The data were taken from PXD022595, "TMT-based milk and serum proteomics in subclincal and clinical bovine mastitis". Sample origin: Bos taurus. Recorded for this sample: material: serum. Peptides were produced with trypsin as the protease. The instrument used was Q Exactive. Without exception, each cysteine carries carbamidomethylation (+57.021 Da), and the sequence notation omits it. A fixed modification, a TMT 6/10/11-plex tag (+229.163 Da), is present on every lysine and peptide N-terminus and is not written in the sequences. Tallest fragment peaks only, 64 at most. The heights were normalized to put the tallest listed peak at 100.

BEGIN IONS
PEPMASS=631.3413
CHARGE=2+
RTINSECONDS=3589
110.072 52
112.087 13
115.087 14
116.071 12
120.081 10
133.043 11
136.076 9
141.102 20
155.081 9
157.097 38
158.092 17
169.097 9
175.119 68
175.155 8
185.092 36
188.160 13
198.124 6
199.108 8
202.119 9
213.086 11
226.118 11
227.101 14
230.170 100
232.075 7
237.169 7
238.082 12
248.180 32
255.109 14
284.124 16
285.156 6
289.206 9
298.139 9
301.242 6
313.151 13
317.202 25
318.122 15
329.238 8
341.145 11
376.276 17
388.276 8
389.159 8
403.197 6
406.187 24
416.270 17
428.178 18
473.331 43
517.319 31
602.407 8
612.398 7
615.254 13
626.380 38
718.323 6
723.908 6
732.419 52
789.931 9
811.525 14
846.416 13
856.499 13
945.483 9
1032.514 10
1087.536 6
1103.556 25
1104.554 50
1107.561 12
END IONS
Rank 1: SVTLPEACR
How sure: confident, 99%
Lower-ranked matches: none in contention
PTMs: only the fixed ones
Formula: C50[13C]4H93N14[15N]O17S
Theoretical neutral mass: 1260.6699 Da
Intensity explained: 35%
Bonds covered: 5 of 8
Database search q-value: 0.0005
Protein match: Ovarian and testicular apolipoprotein N (ApoN, Q68RU0)
Protein positions: 151-159
Protein's organism: Bos taurus
Order taken from the database: L4-E6, A7-C8
What each peak is: 175.119: y1 | 406.187: y3 | 846.416: y7 | 945.483: y8 | 317.202: b1 | 416.270: b2 | 517.319: b3 | 856.499: b6 | 158.092: y1-NH3 | 318.122: y2-NH3 | 389.159: y3-NH3 | 615.254: y5-NH3 | 289.206: a1 | 388.276: a2 | 298.139: int. PEA | 112.087: Imm-R-NH3 | 133.043: Imm-C(cam) | 230.170: tag ion